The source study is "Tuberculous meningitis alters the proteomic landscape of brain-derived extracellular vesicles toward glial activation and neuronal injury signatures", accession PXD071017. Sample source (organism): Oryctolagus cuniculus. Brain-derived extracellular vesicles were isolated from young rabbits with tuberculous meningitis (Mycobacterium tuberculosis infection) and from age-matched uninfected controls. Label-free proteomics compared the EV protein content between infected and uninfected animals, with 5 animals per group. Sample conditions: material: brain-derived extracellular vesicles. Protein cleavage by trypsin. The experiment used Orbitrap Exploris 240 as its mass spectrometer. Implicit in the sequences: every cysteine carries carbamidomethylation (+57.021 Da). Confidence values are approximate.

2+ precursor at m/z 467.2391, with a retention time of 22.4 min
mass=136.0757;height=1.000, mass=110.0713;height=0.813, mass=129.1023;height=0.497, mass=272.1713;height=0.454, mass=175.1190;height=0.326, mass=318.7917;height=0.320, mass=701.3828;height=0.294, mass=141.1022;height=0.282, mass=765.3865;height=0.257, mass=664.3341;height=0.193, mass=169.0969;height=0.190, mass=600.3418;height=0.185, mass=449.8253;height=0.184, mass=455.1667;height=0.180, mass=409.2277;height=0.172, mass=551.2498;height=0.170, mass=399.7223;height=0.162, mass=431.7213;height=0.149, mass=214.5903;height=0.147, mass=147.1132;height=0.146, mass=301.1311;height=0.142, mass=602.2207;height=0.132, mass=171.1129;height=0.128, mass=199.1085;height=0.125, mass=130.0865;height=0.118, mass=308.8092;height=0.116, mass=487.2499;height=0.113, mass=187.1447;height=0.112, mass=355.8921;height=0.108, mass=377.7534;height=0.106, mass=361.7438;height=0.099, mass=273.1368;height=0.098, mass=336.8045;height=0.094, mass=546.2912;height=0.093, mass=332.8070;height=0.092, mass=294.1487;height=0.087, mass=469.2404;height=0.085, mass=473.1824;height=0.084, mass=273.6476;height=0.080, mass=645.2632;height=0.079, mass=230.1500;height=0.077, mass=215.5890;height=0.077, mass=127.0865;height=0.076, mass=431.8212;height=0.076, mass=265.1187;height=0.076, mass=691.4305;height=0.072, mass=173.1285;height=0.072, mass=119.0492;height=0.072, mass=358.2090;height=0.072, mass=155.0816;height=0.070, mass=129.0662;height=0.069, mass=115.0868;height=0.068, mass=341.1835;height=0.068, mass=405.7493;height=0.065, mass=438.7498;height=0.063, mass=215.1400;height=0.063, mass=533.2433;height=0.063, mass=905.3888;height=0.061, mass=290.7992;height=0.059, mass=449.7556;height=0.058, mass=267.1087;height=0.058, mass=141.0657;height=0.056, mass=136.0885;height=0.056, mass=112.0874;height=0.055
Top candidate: APTIEQM(ox)K
Assignment confidence: confident, 99%
Formula: C39H68N10O14S; Calculated mass: 932.4637 Da; Precursor error: -0.1 ppm; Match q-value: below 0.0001; From protein: mitogen-activated protein kinase (MAPK1, G1T5Y1); Taxon: Oryctolagus cuniculus; Neutral mass: 932.464 Da; Stretches of unproven order: E5-Q6
Interpreted peaks:
129.1023  y1-H2O
130.0865  y1-NH3
141.1022  a2
147.1132  y1
169.0969  b2
230.1500  y2-CH4SO
294.1487  y2
358.2090  y3-CH4SO
399.7223  y7-CH4SO^2
431.7213  y7^2
487.2499  y4-CH4SO
533.2433  y4-H2O
551.2498  y4
664.3341  y5
701.3828  y6-CH4SO
765.3865  y6